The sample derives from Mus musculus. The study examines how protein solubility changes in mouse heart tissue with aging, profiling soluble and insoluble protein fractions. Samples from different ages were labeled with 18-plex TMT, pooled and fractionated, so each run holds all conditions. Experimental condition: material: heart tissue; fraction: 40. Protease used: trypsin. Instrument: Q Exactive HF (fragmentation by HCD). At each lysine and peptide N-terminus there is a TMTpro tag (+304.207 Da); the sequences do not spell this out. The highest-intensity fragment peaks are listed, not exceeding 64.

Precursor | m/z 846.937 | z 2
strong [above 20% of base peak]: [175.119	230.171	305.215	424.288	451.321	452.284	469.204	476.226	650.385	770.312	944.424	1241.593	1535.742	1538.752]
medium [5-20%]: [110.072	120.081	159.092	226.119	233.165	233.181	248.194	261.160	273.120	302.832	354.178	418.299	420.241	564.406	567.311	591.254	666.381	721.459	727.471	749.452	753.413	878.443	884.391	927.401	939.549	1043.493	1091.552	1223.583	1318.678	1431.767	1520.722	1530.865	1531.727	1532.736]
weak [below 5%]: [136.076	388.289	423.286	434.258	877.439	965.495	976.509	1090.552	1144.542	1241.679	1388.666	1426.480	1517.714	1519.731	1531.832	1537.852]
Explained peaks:
| m/z | ion |
|---|---|
| 175.119 | y1 +R |
| 476.226 | y3 +WD |
| 591.254 | y4 +D |
| 944.424 | y8 |
| 1043.493 | y9 +V |
| 1144.542 | y10 +T |
| 1241.593 | y11 +P |
| 452.284 | b1 +F |
| 650.385 | b3 +PT |
| 749.452 | b4 +V |
| 273.120 | y2-NH3 |
| 927.401 | y8-NH3 |
| 1223.583 | y11-H2O |
| 424.288 | a1 |
| 721.459 | a4 |
| 226.119 | internal PGA |
| 354.178 | internal PGAQ |
| 469.204 | internal PGAQD |
| 120.081 | F immonium |
| 159.092 | W immonium |
| 305.215 | whole tag |
Assignment: FPTVPGAQDWDR
Estimated confidence: confident, 99%
Monoisotopic mass: 1691.8592 Da
Explained intensity: 60%
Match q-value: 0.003
Protein match: Extended synaptotagmin-1 (Esyt1, Q3U7R1)
Position in protein: 595-606
Residues whose order the peaks leave open: P5-Q8, W10-D11